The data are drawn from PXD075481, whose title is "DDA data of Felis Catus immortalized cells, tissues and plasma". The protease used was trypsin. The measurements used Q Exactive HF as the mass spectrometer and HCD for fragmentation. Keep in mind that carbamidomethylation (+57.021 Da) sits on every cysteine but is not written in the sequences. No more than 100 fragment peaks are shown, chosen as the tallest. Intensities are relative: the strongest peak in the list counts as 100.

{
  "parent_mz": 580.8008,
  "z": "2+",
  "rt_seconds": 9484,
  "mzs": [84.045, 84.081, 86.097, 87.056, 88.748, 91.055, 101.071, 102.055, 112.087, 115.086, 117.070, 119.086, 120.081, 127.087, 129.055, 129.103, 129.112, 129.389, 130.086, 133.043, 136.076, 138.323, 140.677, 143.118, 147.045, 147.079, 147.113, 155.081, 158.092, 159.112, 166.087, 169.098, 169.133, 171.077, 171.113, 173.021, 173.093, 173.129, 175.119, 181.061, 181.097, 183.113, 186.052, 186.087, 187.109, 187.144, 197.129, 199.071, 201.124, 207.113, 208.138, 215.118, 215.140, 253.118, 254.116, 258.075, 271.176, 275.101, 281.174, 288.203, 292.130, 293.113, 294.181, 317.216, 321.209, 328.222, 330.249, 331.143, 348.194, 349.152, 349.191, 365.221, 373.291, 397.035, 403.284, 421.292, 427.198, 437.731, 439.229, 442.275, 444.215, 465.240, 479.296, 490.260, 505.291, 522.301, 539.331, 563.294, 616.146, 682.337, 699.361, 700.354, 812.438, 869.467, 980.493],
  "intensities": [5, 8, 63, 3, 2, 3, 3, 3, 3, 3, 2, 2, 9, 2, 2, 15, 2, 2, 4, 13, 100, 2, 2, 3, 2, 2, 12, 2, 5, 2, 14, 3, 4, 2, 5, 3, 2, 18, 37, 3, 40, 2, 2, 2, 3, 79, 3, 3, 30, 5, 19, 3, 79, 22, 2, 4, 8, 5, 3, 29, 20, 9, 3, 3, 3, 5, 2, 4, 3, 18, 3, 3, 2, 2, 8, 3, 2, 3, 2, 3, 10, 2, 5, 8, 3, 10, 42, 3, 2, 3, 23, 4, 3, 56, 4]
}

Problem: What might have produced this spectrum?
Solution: YQGLCPPVAR [firm]

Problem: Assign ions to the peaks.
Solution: 175.119 -> y1 +R, 442.275 -> y4 +PVA, 539.331 -> y5 +P, 699.361 -> y6 +C, 812.438 -> y7 +L, 869.467 -> y8 +G, 292.130 -> b2 +YQ, 349.152 -> b3 +G, 158.092 -> y1-NH3, 522.301 -> y5-NH3, 682.337 -> y6-NH3, 980.493 -> y9-NH3, 275.101 -> b2-NH3, 331.143 -> b3-H2O, 294.181 -> PPV internal, 365.221 -> PPVA internal, 84.045 -> imm. Q-NH3, 86.097 -> imm. L/I, 101.071 -> imm. Q, 112.087 -> imm. R-NH3, 129.112 -> imm. R, 133.043 -> imm. C(cam), 136.076 -> imm. Y

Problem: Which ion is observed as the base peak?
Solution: You are looking at imm. Y at m/z 136.076, which corresponds to the immonium ion of tyrosine.

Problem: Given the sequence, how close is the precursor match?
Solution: Theory gives m/z 580.7977; the error is then +5.4 ppm.

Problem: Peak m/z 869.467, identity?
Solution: m/z 869.467 is due to y8, that is, the last 8 residues (GLCPPVAR), charge 1+.

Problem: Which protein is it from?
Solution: Angiotensin-converting enzyme (ACE, A0ABI7Z7Y4), residues 1107 to 1116.